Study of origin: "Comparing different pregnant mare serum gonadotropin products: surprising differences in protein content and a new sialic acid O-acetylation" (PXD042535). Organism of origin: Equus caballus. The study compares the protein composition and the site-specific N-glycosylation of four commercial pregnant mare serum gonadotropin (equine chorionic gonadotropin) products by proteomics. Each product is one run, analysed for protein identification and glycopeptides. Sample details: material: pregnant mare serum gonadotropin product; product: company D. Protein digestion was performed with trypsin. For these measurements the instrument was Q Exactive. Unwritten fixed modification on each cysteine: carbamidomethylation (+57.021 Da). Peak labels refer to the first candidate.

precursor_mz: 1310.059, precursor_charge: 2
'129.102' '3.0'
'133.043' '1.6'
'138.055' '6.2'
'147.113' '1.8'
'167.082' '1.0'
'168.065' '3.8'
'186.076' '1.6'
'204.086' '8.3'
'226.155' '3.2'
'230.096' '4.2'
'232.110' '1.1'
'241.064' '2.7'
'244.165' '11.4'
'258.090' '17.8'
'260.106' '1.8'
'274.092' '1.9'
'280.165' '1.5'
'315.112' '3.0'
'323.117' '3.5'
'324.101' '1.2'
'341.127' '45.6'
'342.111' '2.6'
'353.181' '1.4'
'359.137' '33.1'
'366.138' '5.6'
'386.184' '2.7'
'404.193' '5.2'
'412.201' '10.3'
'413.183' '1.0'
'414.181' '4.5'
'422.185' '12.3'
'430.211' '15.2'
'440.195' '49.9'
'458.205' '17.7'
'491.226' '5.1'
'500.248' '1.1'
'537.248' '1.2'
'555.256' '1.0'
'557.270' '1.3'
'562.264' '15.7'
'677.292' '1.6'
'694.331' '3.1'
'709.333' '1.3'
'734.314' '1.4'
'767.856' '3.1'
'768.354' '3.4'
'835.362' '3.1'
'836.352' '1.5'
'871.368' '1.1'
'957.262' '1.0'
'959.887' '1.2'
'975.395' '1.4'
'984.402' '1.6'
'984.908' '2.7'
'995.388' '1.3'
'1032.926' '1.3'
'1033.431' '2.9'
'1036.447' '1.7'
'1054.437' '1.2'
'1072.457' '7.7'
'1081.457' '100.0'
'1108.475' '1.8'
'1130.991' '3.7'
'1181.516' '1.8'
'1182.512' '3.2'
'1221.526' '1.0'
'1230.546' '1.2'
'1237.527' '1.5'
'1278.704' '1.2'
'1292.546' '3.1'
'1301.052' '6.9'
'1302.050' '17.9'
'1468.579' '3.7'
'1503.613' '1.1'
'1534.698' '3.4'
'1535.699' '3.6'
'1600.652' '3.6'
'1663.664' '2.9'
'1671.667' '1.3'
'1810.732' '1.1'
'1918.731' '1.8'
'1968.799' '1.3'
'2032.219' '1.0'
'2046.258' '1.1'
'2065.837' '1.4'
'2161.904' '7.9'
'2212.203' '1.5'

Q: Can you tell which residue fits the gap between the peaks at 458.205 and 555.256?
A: The difference is 97.051, which corresponds to proline (P), residue mass 97.053.

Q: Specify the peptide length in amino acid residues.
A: Residue count: 24.

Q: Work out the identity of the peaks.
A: 129.102 is y1-H2O, 133.043 is a1, 147.113 is y1, 226.155 is y2-H2O, 230.096 is a2, 244.165 is y2, 258.090 is b2, 341.127 is b3-H2O, 353.181 is internal PPGT, 359.137 is b3, 386.184 is y3-H2O, 404.193 is y3, 430.211 is a4, 440.195 is b4-H2O, 458.205 is b4, 491.226 is y4, 500.248 is internal PPGTF, 537.248 is b5-H2O, 555.256 is b5, 557.270 is internal PPGTFG, 562.264 is y5, 677.292 is y6, 709.333 is b7, 734.314 is y7, 835.362 is y8, 975.395 is y18-H2O^2, 984.402 is y18^2, 984.908 is y18^2 isotope, 995.388 is y9, 1032.926 is y19^2, 1033.431 is y19^2 isotope, 1072.457 is y20-H2O^2, 1081.457 is y20^2, 1108.475 is y10, 1130.991 is y21^2, 1181.516 is y22^2, 1221.526 is y23-NH3^2, 1237.527 is y11, 1301.052 is p-H2O^2, 1468.579 is y13, 2161.904 is y20

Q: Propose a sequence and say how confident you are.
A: CPTVPPGTFGHCAELCTGDASCPK, near certain